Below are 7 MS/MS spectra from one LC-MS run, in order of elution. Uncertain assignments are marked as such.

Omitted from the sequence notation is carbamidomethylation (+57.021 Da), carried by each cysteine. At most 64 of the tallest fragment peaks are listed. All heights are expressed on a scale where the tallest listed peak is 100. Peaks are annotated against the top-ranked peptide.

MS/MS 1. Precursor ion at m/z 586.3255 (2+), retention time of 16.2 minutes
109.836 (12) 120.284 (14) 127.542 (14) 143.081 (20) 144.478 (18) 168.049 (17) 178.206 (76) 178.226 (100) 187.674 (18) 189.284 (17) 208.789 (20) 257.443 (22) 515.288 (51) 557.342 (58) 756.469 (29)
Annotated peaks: y4 557.342; y6 +AK 756.469; y9²⁺ +SGE 515.288; b2 +AA 143.081
Top hit: AASGEAKPK[+114.0429]AK
Est. probability: 0.80
Could also be: AASGEAKPKAK[+114.0429] (0.10)
Same sequence; the site is what is uncertain.
Measured neutral mass: 1170.636 Da

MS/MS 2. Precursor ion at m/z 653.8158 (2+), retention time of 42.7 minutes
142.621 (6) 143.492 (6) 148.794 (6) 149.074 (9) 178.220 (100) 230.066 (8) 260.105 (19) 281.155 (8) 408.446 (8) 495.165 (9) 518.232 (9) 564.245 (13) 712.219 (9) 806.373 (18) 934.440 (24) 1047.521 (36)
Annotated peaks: y4 564.245; y5 +K[+114.0429] 806.373; y6 +Q 934.440; y7 +I 1047.521; b2 +MQ 260.105
Top hit: MQIQK[+114.0429]EMER
Est. probability: 0.99
Could also be: none
PTMs: a diglycine remnant of ubiquitin on K5; Molecular formula: C52H91N17O18S2; Error: +0.1 ppm; Cleavages seen: 4 of 8; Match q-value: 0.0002; Measured neutral mass: 1305.617 Da

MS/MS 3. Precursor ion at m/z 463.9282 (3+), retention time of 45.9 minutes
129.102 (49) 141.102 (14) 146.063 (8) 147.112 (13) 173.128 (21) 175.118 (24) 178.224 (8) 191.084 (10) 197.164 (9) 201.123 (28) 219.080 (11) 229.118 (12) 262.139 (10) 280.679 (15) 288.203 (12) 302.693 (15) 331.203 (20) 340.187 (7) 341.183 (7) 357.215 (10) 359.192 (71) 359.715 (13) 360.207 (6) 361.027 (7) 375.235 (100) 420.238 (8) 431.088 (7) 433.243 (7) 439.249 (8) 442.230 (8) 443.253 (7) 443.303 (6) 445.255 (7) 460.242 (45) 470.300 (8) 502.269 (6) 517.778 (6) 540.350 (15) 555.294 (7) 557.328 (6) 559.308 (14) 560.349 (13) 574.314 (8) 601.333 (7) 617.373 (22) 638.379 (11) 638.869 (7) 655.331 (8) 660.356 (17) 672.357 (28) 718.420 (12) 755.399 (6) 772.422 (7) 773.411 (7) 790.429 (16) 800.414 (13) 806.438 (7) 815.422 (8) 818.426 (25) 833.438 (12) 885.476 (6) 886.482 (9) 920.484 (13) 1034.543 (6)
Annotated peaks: y1 +R 175.118; y2 +I 288.203; y3 +S 375.235; y4 +K[+114.0429] 617.373; y5 +T 718.420; y5²⁺ 359.715; y6 +D 833.438; y7 +S 920.484; b3 +KLD 357.215; b4 +L 470.300; b5 +S 557.328; b6 +D 672.357; b7 +T 773.411; b3-NH3 340.187; b6-NH3 655.331; b7-H2O 755.399
Top hit: KLDLSDTK[+114.0429]SIR
Est. probability: 0.99
Could also be: none
PTMs: a diglycine remnant of ubiquitin on K8; Molecular formula: C58H104N18O21; Error: +0.3 ppm; Cleavages seen: 8 of 10; Measured neutral mass: 1388.763 Da

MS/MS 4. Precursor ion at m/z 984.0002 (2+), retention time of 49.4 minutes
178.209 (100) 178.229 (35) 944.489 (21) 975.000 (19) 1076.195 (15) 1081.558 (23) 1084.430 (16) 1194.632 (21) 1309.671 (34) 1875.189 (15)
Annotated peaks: y7 944.489; y8 +H 1081.558; y9 +L 1194.632; y10 +D 1309.671; p-H2O²⁺ 975.000
Top hit: SGEGTLLDLHQQK[+114.0429]EAAR
Est. probability: 0.90
Could also be: none
PTMs: a diglycine remnant of ubiquitin on K13; Molecular formula: C81H135N27O30; Error: -0.5 ppm; Cleavages seen: 4 of 16; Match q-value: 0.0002; Measured neutral mass: 1965.986 Da

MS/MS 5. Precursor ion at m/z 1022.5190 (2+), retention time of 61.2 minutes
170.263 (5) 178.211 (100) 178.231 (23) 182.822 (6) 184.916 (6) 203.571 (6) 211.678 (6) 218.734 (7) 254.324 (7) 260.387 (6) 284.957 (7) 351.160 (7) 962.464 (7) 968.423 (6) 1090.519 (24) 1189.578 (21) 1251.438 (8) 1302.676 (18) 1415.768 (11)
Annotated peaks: y7 962.464; y8 +Q 1090.519; y9 +V 1189.578; y10 +L 1302.676; y11 +L 1415.768
Top hit: VLDDGELLVQQTK[+114.0429]NSDR
Est. probability: 0.90
Could also be: none
PTMs: a diglycine remnant of ubiquitin on K13; Molecular formula: C84H142N26O33; Error: +0.1 ppm; Cleavages seen: 5 of 16; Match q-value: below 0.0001; Measured neutral mass: 2043.023 Da

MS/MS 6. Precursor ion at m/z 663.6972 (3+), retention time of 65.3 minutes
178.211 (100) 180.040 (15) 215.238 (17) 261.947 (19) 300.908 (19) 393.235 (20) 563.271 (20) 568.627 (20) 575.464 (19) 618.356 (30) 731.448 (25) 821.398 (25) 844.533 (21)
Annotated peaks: y5 618.356; y6 +L 731.448; y7 +L 844.533
Top hit: VTGQNQEQFLLLAK[+114.0429]SAK
Est. probability: 0.55
Could also be: anything else (0.45)
Measured neutral mass: 1988.070 Da

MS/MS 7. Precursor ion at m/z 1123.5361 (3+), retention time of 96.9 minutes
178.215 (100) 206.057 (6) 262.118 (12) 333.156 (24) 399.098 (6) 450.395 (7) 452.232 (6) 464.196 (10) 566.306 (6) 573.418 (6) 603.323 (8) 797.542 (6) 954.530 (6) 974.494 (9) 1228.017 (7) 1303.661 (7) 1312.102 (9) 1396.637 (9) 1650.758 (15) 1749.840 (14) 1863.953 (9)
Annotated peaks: y5 603.323; y7 +EK[+114.0429] 974.494; y10 +DTI 1303.661; y13 +TDM 1650.758; y14 +V 1749.840; y25²⁺ 1396.637; b2 +NF 262.118; b3 +A 333.156; b4 +M 464.196
Top hit: NFAMIGLGCGEGGEIIVTDMDTIEK[+114.0429]SNLNR
Est. probability: 0.90
Could also be: none
PTMs: a diglycine remnant of ubiquitin on K25; Molecular formula: C140H230N40O50S3; Error: +0.5 ppm; Cleavages seen: 9 of 29; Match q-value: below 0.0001; Measured neutral mass: 3367.586 Da

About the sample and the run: The sample was taken from Homo sapiens. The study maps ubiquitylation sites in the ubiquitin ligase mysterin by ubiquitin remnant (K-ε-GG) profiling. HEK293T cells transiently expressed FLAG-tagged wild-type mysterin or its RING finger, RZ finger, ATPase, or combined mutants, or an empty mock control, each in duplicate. Digestion protease: trypsin. The instrument was Orbitrap Fusion Lumos, and the fragmentation method was HCD.